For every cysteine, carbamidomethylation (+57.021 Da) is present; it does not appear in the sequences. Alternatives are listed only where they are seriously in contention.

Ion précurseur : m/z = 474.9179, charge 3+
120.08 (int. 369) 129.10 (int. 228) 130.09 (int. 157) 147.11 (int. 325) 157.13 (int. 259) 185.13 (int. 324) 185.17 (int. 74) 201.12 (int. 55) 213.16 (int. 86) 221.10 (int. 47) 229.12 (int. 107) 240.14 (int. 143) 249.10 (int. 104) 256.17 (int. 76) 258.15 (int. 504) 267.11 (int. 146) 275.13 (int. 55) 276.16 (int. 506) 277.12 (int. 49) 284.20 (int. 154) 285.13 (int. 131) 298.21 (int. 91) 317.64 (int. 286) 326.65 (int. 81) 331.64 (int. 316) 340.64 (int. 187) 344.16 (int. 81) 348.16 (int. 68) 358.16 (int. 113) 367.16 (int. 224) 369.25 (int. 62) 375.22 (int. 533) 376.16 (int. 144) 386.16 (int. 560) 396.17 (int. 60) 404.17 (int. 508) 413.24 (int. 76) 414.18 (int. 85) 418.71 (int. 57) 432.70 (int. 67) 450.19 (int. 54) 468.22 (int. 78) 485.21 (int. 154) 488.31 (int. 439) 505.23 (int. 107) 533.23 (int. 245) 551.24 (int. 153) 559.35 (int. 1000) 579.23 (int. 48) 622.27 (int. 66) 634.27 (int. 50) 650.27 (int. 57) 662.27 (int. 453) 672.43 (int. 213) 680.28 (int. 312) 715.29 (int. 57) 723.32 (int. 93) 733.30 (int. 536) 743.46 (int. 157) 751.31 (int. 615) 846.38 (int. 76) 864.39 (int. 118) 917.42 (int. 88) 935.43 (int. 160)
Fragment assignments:
  147.11 y1 +K
  276.16 y2 +E
  375.22 y3 +V
  488.31 y4 +L
  559.35 y5 +A
  672.43 y6 +I
  743.46 y7 +A
  267.11 b2 +EH
  404.17 b3 +H
  551.24 b4 +F
  680.28 b5 +E
  340.64 b5++
  751.31 b6 +A
  376.16 b6++
  864.39 b7 +I
  432.70 b7++
  935.43 b8 +A
  468.22 b8++
  129.10 y1-H2O
  130.09 y1-NH3
  258.15 y2-H2O
  249.10 b2-H2O
  386.16 b3-H2O
  533.23 b4-H2O
  662.27 b5-H2O
  331.64 b5-H2O++
  733.30 b6-H2O
  367.16 b6-H2O++
  846.38 b7-H2O
  917.42 b8-H2O
  723.32 a6
  157.13 internal AI-CO
  185.13 internal AI
  185.17 internal LV-CO
  201.12 internal VE-CO
  213.16 internal LV
  229.12 internal VE
  256.17 internal AIA
  275.13 internal HH
  277.12 internal FE
  284.20 internal ALV
  285.13 internal HF
  298.21 internal IAL
  396.17 internal HFE-H2O
  413.24 internal ALVE
  414.18 internal HFE
  485.21 internal HFEA
  120.08 imm. F
Candidates, best first:
* EHHFEAIALVEK	99%
PTMs: none | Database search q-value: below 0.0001 | From protein: Aflatoxin B1 aldehyde reductase member 2 (Akr7a2, Q8CG76) | Protein positions: 275-286 | Taxon: Mus musculus | Observed mass: 1421.732 Da

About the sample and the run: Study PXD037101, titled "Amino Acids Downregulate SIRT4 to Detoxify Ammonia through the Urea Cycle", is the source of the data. Source organism: Mus musculus. Sample details: material: liver; extract: carbamyl-lysine peptide immunoenrichment. Proteolysis: trypsin. Instrument and fragmentation method: Orbitrap Fusion Lumos, HCD.